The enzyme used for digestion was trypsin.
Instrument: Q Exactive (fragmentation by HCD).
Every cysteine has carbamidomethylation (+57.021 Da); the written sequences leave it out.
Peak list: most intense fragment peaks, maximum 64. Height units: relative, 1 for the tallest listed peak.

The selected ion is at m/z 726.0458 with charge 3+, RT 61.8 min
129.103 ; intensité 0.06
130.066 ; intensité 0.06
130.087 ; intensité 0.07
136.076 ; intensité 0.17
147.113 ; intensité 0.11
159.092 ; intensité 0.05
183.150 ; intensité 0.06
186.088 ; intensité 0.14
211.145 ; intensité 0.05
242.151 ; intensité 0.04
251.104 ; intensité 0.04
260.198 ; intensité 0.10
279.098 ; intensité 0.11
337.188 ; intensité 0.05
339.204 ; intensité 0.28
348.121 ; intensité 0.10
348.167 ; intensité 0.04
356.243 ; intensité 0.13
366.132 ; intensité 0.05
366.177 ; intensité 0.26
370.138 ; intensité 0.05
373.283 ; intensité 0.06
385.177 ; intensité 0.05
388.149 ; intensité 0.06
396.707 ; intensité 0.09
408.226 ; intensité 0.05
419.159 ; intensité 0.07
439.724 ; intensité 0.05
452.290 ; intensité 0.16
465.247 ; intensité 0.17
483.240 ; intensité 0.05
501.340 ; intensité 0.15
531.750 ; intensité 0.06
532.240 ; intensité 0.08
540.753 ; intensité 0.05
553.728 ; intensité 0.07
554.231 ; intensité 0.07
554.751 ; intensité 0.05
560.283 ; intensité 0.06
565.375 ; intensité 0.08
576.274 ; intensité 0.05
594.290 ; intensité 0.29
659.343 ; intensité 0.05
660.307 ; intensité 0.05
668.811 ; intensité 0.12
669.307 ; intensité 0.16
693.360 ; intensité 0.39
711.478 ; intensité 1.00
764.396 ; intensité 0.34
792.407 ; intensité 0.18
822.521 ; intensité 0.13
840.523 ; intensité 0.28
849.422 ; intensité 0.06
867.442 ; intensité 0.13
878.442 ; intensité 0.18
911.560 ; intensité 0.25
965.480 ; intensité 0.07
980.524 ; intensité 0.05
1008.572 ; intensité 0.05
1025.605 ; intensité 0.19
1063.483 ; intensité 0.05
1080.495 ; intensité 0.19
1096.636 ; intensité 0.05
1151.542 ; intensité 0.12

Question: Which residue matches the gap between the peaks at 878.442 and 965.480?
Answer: Observed difference: 87.038. Matching residue: serine (S). Residue mass: 87.032.

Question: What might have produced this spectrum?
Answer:
  DLHVEVANSDANAEPIQILK (0.99)

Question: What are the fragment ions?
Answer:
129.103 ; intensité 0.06 y(1)-H2O
130.066 ; intensité 0.06 unknown
130.087 ; intensité 0.07 y(1)-NH3
136.076 ; intensité 0.17 unknown
147.113 ; intensité 0.11 y(1)
159.092 ; intensité 0.05 unknown
183.150 ; intensité 0.06 PI-CO internal
186.088 ; intensité 0.14 AN internal
211.145 ; intensité 0.05 PI internal
242.151 ; intensité 0.04 IQ internal
251.104 ; intensité 0.04 unknown
260.198 ; intensité 0.10 y(2)
279.098 ; intensité 0.11 unknown
337.188 ; intensité 0.05 unknown
339.204 ; intensité 0.28 PIQ internal
348.121 ; intensité 0.10 unknown
348.167 ; intensité 0.04 b(3)-H2O
356.243 ; intensité 0.13 y(6)^2
366.132 ; intensité 0.05 unknown
366.177 ; intensité 0.26 b(3)
370.138 ; intensité 0.05 unknown
373.283 ; intensité 0.06 y(3)
385.177 ; intensité 0.05 unknown
388.149 ; intensité 0.06 ANSD internal
396.707 ; intensité 0.09 unknown
408.226 ; intensité 0.05 unknown
419.159 ; intensité 0.07 unknown
439.724 ; intensité 0.05 b(8)^2
452.290 ; intensité 0.16 PIQI internal
465.247 ; intensité 0.17 b(4)
483.240 ; intensité 0.05 b(9)^2
501.340 ; intensité 0.15 y(4)
531.750 ; intensité 0.06 b(10)-H2O^2
532.240 ; intensité 0.08 b(10)-NH3^2
540.753 ; intensité 0.05 b(10)^2
553.728 ; intensité 0.07 unknown
554.231 ; intensité 0.07 unknown
554.751 ; intensité 0.05 unknown
560.283 ; intensité 0.06 unknown
565.375 ; intensité 0.08 PIQIL internal
576.274 ; intensité 0.05 b(11)^2
594.290 ; intensité 0.29 b(5)
659.343 ; intensité 0.05 unknown
660.307 ; intensité 0.05 unknown
668.811 ; intensité 0.12 b(13)^2
669.307 ; intensité 0.16 b(13)^2 M+1
693.360 ; intensité 0.39 b(6)
711.478 ; intensité 1.00 y(6)
764.396 ; intensité 0.34 b(7)
792.407 ; intensité 0.18 unknown
822.521 ; intensité 0.13 unknown
840.523 ; intensité 0.28 y(7)
849.422 ; intensité 0.06 unknown
867.442 ; intensité 0.13 unknown
878.442 ; intensité 0.18 b(8)
911.560 ; intensité 0.25 y(8)
965.480 ; intensité 0.07 b(9)
980.524 ; intensité 0.05 unknown
1008.572 ; intensité 0.05 y(9)-NH3
1025.605 ; intensité 0.19 y(9)
1063.483 ; intensité 0.05 b(10)-NH3
1080.495 ; intensité 0.19 b(10)
1096.636 ; intensité 0.05 y(10)
1151.542 ; intensité 0.12 b(11)

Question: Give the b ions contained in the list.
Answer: b3, b4, b5, b6, b7, b8, b9, b10, b11 and b13.